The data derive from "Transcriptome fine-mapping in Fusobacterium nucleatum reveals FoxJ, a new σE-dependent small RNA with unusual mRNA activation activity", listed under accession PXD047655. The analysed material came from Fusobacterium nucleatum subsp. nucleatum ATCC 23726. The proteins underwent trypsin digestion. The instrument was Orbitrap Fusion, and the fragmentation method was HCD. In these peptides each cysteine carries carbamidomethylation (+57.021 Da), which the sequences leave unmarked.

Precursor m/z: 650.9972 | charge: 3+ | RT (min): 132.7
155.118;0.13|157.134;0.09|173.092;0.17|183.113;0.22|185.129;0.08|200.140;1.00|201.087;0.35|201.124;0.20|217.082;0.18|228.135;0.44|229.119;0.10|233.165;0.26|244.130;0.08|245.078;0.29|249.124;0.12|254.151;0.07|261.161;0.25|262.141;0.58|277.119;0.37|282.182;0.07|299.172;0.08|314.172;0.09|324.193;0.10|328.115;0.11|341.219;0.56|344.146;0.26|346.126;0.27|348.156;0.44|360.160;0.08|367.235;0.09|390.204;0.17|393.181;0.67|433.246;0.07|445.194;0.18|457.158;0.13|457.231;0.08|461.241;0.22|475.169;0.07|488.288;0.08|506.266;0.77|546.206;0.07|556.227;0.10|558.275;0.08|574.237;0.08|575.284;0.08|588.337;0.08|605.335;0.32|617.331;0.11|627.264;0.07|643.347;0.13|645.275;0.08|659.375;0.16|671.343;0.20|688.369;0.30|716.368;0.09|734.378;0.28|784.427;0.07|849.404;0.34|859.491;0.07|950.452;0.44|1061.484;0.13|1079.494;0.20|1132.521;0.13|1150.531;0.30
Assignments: 157.134 int. AI-CO; 173.092 int. EA-CO; 185.129 int. AI; 200.140 a2; 201.087 int. EA; 201.124 int. EV-CO; 217.082 int. TD; 228.135 b2; 229.119 int. EV; 233.165 int. LF-CO; 244.130 y2-H2O; 245.078 int. DE; 249.124 int. FE-CO; 261.161 int. LF; 262.141 y2; 277.119 int. FE; 314.172 int. EAI; 324.193 b3-NH3; 328.115 int. ETD-H2O; 341.219 b3; 344.146 int. DEV; 346.126 int. ETD; 348.156 int. FEA; 360.160 int. LMD; 390.204 int. LFE; 393.181 y3; 445.194 int. TDEV; 457.231 int. DEVL; 461.241 int. LFEA; 475.169 int. ETDE; 488.288 b4; 506.266 y4; 575.284 y15+++; 605.335 y5; 617.331 b5; 671.343 b6-NH3; 688.369 b6; 716.368 y6-H2O; 734.378 y6; 784.427 b7-NH3; 849.404 y7; 950.452 y8; 1061.484 y9-H2O; 1079.494 y9; 1132.521 y10-H2O; 1150.531 y10
Interpretation: NLLFEAIAETDEVLMDK - 0.99
Modifications: none | Calculated mass: 1949.9656 Da | Share of listed intensity explained: 87% | Bond coverage: 14 of 16 | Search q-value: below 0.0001 | Order not shown by the fragments: N1-L2, D16-K17